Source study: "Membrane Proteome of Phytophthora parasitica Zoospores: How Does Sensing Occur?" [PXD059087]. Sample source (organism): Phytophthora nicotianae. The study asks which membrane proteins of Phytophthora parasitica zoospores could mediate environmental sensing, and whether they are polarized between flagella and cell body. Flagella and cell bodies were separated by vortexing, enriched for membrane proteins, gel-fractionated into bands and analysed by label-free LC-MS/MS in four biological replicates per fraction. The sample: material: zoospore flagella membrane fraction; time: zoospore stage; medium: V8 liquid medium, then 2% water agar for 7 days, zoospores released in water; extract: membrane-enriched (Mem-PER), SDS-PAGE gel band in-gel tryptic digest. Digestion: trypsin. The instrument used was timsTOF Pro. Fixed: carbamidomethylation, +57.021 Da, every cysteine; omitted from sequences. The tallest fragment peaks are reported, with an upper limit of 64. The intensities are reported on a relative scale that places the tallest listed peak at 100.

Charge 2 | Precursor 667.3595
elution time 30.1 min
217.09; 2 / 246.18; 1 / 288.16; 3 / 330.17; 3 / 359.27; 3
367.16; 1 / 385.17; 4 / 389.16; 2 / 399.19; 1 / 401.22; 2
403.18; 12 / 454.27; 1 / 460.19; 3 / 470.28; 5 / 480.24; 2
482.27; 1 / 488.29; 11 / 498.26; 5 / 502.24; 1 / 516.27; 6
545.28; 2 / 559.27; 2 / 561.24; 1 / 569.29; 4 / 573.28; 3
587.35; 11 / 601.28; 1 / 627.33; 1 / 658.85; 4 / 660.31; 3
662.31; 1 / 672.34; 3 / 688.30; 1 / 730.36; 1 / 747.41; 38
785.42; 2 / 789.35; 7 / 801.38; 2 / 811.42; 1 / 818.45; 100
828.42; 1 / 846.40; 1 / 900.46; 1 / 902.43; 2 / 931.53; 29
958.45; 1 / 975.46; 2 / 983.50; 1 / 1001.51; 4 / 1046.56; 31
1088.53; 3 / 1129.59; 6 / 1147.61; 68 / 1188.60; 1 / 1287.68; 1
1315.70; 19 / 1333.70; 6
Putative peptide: SVTDIACVELVK, probability 99%
PTMs: only the fixed ones; Precursor error: +6.4 ppm; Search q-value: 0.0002
Labelled peaks: 246.18 y(2), 288.16 b(3), 330.17 int(TDI), 359.27 y(3), 385.17 b(4)-18, 401.22 y(7)-17^2, 403.18 b(4), 498.26 b(5)-18, 502.24 int(CVEL), 516.27 b(5), 569.29 b(6)-18, 747.41 y(6), 818.45 y(7), 846.40 b(8), 931.53 y(8), 1046.56 y(9), 1088.53 b(10), 1129.59 y(10)-18, 1147.61 y(10), 1333.70 prec